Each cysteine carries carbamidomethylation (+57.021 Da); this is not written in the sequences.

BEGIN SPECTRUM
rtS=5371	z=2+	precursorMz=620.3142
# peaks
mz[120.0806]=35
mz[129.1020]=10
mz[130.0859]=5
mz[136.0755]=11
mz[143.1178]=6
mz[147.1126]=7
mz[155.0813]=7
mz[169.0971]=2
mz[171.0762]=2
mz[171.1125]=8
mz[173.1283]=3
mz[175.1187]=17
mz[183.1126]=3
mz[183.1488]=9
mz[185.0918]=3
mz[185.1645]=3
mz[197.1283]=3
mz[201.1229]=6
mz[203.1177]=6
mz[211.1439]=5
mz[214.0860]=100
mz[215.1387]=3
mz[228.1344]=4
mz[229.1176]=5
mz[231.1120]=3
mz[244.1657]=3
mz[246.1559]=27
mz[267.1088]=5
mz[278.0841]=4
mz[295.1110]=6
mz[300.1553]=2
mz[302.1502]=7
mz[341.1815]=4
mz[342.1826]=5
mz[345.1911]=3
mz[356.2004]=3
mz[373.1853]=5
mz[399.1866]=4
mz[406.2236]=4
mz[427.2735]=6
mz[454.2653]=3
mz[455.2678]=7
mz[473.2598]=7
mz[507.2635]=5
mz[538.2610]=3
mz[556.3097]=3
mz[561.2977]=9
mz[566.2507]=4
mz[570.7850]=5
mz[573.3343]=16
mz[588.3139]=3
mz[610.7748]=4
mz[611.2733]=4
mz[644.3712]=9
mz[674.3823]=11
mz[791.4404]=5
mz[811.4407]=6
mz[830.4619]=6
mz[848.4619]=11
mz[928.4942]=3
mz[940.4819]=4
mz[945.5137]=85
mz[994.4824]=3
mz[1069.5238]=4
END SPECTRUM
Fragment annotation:
ion	m/z
y(1)+	175.1187
y(2)+	246.1559
y(5)+	561.2977
y(6)+	674.3823
y(7)+	811.4407
y(7)++	406.2236
y(8)+	940.4819
y(9)+	1069.5238
y(10)++	570.7850
b(2)+	171.1125
b(3)+	300.1553
b(5)+	566.2507
b(9)+	994.4824
a(2)+	143.1178
a(5)+	538.2610
Top candidate: VAEEHLTVDAR, probability 90%
Modifications: none
Share of listed intensity explained: 20%
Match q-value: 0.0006
Protein match: ADP-sugar pyrophosphatase (NUDT5, Q9UKK9)
Residues: 186-196
Measured neutral mass: 1238.614 Da
Peptide ends: one end was not made by the enzyme

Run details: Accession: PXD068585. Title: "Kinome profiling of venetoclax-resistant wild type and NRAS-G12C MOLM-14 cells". The sample is from Homo sapiens. Digestion was done with trypsin. The instrument in this experiment was Q Exactive HF; ions were fragmented by HCD.